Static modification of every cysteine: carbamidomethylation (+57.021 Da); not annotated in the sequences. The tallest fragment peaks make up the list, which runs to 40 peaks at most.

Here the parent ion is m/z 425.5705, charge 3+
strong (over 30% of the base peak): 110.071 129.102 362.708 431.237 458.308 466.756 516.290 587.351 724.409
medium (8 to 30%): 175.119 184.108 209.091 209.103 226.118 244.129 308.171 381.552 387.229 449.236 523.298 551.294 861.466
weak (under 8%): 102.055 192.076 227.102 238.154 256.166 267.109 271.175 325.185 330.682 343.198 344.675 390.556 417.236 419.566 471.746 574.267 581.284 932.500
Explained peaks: 175.119: y1 +R, 458.308: y4 +GLI, 587.351: y5 +E, 724.409: y6 +H, 362.708: y6²⁺, 861.466: y7 +H, 431.237: y7²⁺, 932.500: y8 +A, 466.756: y8²⁺, 516.290: y9²⁺ +V, 387.229: y10³⁺ +K, 244.129: b2 +DK, 343.198: b3 +V, 551.294: b5 +AH, 271.175: y2-NH3, 226.118: b2-H2O, 227.102: b2-NH3, 325.185: b3-H2O, 523.298: a5, 419.566: parent-H2O³⁺, 209.103: internal AH, 267.109: internal HE, 308.171: internal VAH, 102.055: Imm-E, 110.071: Imm-H
Match: DKVAHHEGLIR
Confidence: confident
Chemical formula: C55H91N19O16
Monoisotopic mass: 1273.6891 Da
Precursor mass error: +0.4 ppm
Intensity explained: 78%
Protein's organism: Homo sapiens
Neutral mass: 1273.690 Da

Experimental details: The specimen is from Homo sapiens. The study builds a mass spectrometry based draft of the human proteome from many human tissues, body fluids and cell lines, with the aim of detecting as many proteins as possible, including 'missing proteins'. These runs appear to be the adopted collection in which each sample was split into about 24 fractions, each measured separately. Digested with trypsin. Fragmentation | HCD.